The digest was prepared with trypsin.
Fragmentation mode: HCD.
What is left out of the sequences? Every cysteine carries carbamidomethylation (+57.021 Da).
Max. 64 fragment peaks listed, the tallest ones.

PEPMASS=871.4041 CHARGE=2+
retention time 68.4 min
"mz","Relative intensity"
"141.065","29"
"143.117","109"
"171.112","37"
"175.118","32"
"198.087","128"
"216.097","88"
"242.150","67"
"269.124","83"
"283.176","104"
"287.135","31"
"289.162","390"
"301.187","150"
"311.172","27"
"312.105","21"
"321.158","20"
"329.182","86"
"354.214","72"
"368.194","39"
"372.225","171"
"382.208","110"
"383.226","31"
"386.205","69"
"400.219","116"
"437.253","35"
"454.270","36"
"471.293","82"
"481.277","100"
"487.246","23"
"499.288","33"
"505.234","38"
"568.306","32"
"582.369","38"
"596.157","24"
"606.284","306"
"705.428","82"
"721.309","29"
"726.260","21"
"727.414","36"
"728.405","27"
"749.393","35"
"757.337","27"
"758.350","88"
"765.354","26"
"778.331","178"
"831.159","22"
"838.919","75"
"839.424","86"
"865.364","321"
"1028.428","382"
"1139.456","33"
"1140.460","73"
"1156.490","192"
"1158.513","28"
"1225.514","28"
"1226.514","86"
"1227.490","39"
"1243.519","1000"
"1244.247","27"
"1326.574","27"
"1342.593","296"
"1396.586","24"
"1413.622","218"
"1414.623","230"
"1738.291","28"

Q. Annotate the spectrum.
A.
* 175.118 = y1 +R
* 289.162 = y2 +N
* 505.234 = y4 +TD
* 606.284 = y5 +T
* 721.309 = y6 +D
* 778.331 = y7 +G
* 865.364 = y8 +S
* 1028.428 = y9 +Y
* 1156.490 = y10 +Q
* 1243.519 = y11 +S
* 1342.593 = y12 +V
* 1413.622 = y13 +A
* 216.097 = b3 +GTG
* 329.182 = b4 +I
* 400.219 = b5 +A
* 499.288 = b6 +V
* 1139.456 = y10-NH3
* 1225.514 = y11-H2O
* 1396.586 = y13-NH3
* 141.065 = b2-H2O
* 198.087 = b3-H2O
* 311.172 = b4-H2O
* 382.208 = b5-H2O
* 481.277 = b6-H2O
* 568.306 = b7-H2O
* 301.187 = a4
* 372.225 = a5
* 471.293 = a6
* 143.117 = internal-GI-CO
* 171.112 = internal-GI
* 242.150 = internal-GIA
* 386.205 = internal-AVSQ
* 1414.623 = y13 iso1

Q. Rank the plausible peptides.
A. GTGIAVSQYSGDTTDNR
Probability: 0.99

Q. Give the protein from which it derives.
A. Porin (Bd0574, Q6MQA4, Bdellovibrio bacteriovorus), residues 273 to 289.